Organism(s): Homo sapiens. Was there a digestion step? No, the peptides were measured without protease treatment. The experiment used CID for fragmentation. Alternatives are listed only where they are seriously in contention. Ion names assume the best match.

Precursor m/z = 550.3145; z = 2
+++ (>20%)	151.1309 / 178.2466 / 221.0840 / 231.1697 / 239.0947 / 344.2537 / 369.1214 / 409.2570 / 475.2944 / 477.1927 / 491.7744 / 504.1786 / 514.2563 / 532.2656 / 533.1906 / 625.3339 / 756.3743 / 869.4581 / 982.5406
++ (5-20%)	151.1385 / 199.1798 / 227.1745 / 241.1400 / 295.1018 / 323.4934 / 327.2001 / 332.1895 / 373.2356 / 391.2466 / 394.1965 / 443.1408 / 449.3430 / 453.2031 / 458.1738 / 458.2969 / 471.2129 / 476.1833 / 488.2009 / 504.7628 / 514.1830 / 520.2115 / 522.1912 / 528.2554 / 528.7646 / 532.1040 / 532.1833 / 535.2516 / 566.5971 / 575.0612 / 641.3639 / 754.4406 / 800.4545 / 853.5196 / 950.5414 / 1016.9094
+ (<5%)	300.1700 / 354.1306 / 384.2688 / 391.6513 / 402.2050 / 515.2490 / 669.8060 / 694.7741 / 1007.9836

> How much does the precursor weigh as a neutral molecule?
Applying (m/z − 1.00728) × 2 yields 1098.614 Da.

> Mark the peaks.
{"231.1697": "y2 +LV", "344.2537": "y3 +I", "475.2944": "y4 +M", "800.4545": "y7 +PEV", "300.1700": "b2 +WL", "625.3339": "b5 +PEV", "756.3743": "b6 +M", "869.4581": "b7 +I", "982.5406": "b8 +L"}

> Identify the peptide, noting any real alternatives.
* WLPEVMILV, 0.99

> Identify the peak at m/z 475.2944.
The peak at m/z 475.2944 is the ion y4, which here means the last 4 residues (MILV), charge 1+.

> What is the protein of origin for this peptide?
Alpha- and gamma-adaptin-binding protein p34 (AAGAB, Q6PD74), residues 105 to 113.